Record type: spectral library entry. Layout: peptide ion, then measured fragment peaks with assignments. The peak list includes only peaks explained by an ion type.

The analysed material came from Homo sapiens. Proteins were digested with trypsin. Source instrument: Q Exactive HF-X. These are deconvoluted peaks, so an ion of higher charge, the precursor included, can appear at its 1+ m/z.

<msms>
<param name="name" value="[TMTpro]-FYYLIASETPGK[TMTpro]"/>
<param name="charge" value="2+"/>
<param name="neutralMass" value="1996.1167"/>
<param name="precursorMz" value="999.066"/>
<mz_array>120.081 136.076 305.214 327.134 424.289 440.217 451.321 452.284 508.343 587.355 605.396 615.348 706.444 750.417 778.412 835.487 863.498 891.496 922.519 993.549 1075.617 1106.641 1144.640 1162.649 1219.724 1273.680 1392.740 1997.130</mz_array>
<intensity_array>9 8 32 5 15 4 41 45 7 10 100 41 20 14 66 5 10 67 18 7 20 9 3 7 4 7 7 13</intensity_array>
<ion>"imm F" "imm Y" "intact tag" "int YY" "a1" "int YYL" "y1" "b1" "y2" "a2" "y3" "b2" "y4" "a3" "b3" "y5" "a4" "b4" "y6" "y7" "b6" "y8" "b7-H2O" "b7" "y9" "b8-H2O" "b9" "parent"</ion>
</msms>
Certainty: very strong, 99%

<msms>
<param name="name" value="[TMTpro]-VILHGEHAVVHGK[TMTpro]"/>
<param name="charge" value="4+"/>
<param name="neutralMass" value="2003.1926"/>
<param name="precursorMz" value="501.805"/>
<mz_array>110.072 195.088 209.104 267.109 305.214 306.120 308.172 324.131 338.146 376.288 395.168 404.283 451.321 508.343 517.368 630.453 645.401 767.510 777.445 824.532 925.581 953.576 1062.640 1090.635 1161.671</mz_array>
<intensity_array>100 5 4 2 12 3 2 8 2 7 7 20 8 20 17 12 14 6 4 6 4 15 17 18 7</intensity_array>
<ion>"imm H" "int HG" "int HA" "int EH" "intact tag" "int HGE-H2O" "int LHG" "int HGE" "int EHA" "a1" "int GEHA" "b1" "y1" "y2" "b2" "b3" "y3" "b4" "b12^2" "b5" "a6" "b6" "a7" "b7" "b8"</ion>
</msms>
Certainty: very strong, 99%

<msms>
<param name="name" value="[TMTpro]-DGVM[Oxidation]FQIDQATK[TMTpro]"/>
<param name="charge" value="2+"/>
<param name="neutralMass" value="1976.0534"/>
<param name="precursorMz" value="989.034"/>
<mz_array>305.214 392.247 420.242 451.320 477.263 548.337 552.369 576.332 623.406 659.370 723.368 733.456 734.438 751.465 806.436 866.492 870.436 934.497 970.497 979.577 998.495 1047.582 1089.619 1107.634 1111.581 1162.608 1226.606 1254.704 1290.667 1337.739 1354.667 1361.706 1462.750 1493.831 1977.059</mz_array>
<intensity_array>38 8 97 98 41 100 84 87 57 46 32 9 32 69 26 68 20 67 8 40 36 32 45 19 11 71 21 22 27 28 10 19 9 22 39</intensity_array>
<ion>"intact tag" "a1" "b1" "y1" "b2" "a3" "y2" "b3" "y3" "b4-CH4SO" "b4" "y4-H2O" "y4-NH3" "y4" "b5-CH4SO" "y5" "b5" "b6-CH4SO" "a6" "y6" "b6" "b7-CH4SO" "y7-H2O" "y7" "b7" "b8-CH4SO" "b8" "y8" "b9-CH4SO" "y9-CH4SO" "b9" "b10-CH4SO" "b11-CH4SO" "y11-CH4SO" "parent"</ion>
</msms>
Certainty: very strong, 99%

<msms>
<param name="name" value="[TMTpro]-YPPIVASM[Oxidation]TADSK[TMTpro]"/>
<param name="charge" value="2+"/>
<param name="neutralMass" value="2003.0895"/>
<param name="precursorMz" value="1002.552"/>
<mz_array>305.214 308.197 407.265 440.283 451.320 468.278 478.303 538.353 565.333 653.380 724.418 775.470 825.466 908.507 995.533 1066.571 1165.639 1472.829 1536.829</mz_array>
<intensity_array>43 14 18 49 48 100 10 27 9 9 13 7 10 7 16 18 9 65 21</intensity_array>
<ion>"intact tag" "int PPI" "int PPIV" "a1" "y1" "b1" "int PPIVA" "y2" "b2" "y3" "y4" "b4" "y5" "y6-CH4SO" "y7-CH4SO" "y8-CH4SO" "y9-CH4SO" "y12-CH4SO" "y12"</ion>
</msms>
Certainty: very strong, 99%

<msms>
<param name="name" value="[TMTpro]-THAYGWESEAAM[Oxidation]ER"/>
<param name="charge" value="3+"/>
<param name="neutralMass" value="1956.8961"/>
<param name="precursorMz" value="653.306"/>
<mz_array>110.072 136.076 159.092 175.119 209.103 216.113 244.108 304.162 305.214 387.199 406.263 458.236 515.326 522.234 525.310 529.273 543.321 586.364 593.272 614.359 658.314 722.313 745.348 749.427 777.421 809.346 834.443 874.390 938.387 939.394 992.527 1020.518 1060.469 1117.491 1149.567 1181.489 1218.583 1280.552</mz_array>
<intensity_array>27 17 23 14 2 2 4 3 3 3 23 4 46 3 7 13 100 10 5 49 7 3 30 11 12 10 27 25 2 2 7 3 10 25 4 4 2 11</intensity_array>
<ion>"imm H" "imm Y" "imm W" "y1" "int HA" "int GW-CO" "int GW" "y2" "intact tag" "y3-CH4SO" "b1" "y4-CH4SO" "a2" "y4" "b2-H2O" "y5-CH4SO" "b2" "a3" "y5" "b3" "y6-CH4SO" "y6" "b11-H2O^2" "a4" "b4" "y7" "b5" "y8-CH4SO" "y8" "y8 isotope" "a6" "b6" "y9-CH4SO" "y10-CH4SO" "b7" "y10" "b8-H2O" "y11-CH4SO"</ion>
</msms>
Certainty: very strong, 99%